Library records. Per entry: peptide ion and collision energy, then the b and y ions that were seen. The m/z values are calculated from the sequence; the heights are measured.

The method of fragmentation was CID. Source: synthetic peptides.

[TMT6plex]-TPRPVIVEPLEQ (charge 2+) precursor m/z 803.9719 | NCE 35
(276.119 2) <y2>, (331.218 4) <b1>, (447.292 1) <b6²⁺>, (486.256 17) <y4>, (496.826 4) <b7²⁺>, (561.348 28) <b8²⁺>, (584.372 2) <b3>, (609.874 16) <b9²⁺>, (615.298 1) <y5>, (666.416 20) <b10²⁺>
(714.367 4) <y6>, (730.937 100) <b11²⁺>, (780.493 3) <b5>, (893.577 5) <b6>, (992.645 13) <b7>, (1121.688 50) <b8>, (1276.726 12) <y11>, (1331.825 9) <b10>, (1460.867 7) <b11>

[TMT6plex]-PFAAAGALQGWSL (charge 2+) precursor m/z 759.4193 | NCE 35
(405.213 7) <y3>, (462.235 11) <y4>, (474.291 18) <b2>, (545.328 27) <b3>, (590.293 40) <y5>, (616.366 49) <b4>, (687.403 49) <b5>, (703.377 71) <y6>, (744.424 13) <b6>, (774.414 4) <y7>
(815.461 100) <b7>, (831.436 31) <y8>, (902.473 31) <y9>, (928.545 87) <b8>, (973.510 20) <y10>, (1044.547 11) <y11>, (1056.604 84) <b9>, (1113.625 100) <b10>, (1299.705 9) <b11>

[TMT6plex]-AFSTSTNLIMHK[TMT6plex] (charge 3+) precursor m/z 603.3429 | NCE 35
(188.642 2) <y1²⁺>, (257.171 24) <y2²⁺>, (301.207 2) <b1>, (322.691 23) <y3²⁺>, (376.276 63) <y1>, (379.233 8) <y4²⁺>, (435.775 7) <y5²⁺>, (448.276 7) <b2>, (492.797 2) <y6²⁺>, (513.335 89) <y2>
(535.308 3) <b3>, (543.321 4) <y7²⁺>, (586.837 3) <y8²⁺>, (636.355 8) <b4>, (637.360 2) <y9²⁺>, (644.375 100) <y3>, (680.876 2) <y10²⁺>, (716.876 15) <b11²⁺>, (723.387 12) <b5>, (754.411 3) <y11²⁺>
(757.459 30) <y4>, (824.435 8) <b6>, (870.543 2) <y5>, (938.478 35) <b7>, (1051.562 31) <b8>, (1164.646 12) <b9>, (1295.687 10) <b10>

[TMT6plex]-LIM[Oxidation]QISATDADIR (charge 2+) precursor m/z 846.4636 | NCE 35
(288.203 76) <y2>, (343.254 12) <b1>, (456.338 12) <b2>, (474.267 24) <y4>, (731.432 6) <b4>, (1218.660 41) <b9>, (1236.589 12) <y11>, (1349.673 6) <y12>, (1404.724 100) <b11>